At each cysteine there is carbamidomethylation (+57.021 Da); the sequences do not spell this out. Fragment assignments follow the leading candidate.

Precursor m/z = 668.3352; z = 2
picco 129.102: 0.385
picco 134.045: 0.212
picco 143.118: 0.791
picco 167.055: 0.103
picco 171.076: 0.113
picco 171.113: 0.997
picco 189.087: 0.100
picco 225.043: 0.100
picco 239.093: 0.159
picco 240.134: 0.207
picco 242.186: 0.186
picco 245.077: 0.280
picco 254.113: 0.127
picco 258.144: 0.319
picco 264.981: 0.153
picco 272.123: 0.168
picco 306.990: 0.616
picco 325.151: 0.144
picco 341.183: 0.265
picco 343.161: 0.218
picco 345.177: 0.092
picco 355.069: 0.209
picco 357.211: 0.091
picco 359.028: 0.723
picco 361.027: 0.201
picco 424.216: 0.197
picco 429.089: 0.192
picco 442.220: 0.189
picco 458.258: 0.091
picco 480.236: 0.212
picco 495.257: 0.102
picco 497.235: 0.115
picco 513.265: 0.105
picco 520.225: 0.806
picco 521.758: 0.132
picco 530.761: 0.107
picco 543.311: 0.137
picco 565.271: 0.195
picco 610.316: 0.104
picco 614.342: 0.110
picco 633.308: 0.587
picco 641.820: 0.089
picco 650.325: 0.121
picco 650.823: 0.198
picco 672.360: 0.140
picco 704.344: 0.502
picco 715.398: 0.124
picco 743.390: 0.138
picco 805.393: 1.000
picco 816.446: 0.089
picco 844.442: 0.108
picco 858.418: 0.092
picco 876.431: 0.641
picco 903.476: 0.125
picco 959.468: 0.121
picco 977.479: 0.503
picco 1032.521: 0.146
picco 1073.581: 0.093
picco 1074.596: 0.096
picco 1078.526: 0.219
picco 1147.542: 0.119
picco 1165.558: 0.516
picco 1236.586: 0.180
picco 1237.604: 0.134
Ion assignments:
134.05,y1
143.12,a2
171.08,int(ST-18)
171.11,b2
189.09,int(ST)
240.13,b3-18
242.19,int(LK)
245.08,y2-18
258.14,b3
341.18,b4-18
345.18,int(TATA)
357.21,int(ATAL)
480.24,y9-18^2
513.27,b6-18
520.23,y4
530.76,y10-18^2
633.31,y5
704.34,y6
805.39,y7
816.45,b9
858.42,y8-18
876.43,y8
959.47,y9-18
977.48,y9
1073.58,b11
1078.53,y10
1147.54,y11-18
1165.56,y11
1236.59,y12
Candidates:
1. VASTTATALKEED - very high
Modifications: none
Elemental formula: C55H94N14O24
Theoretical neutral mass: 1334.6565 Da
Error: -0.5 ppm
Explained intensity: 60%
Cleavages seen: 11 of 12
Protein match: Beta,beta-carotene 15,15'-dioxygenase (BCO1, Q9HAY6)
Residues the ladder does not order: K10-E11

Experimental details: This sample is of Homo sapiens origin. Fragmentation mode: HCD.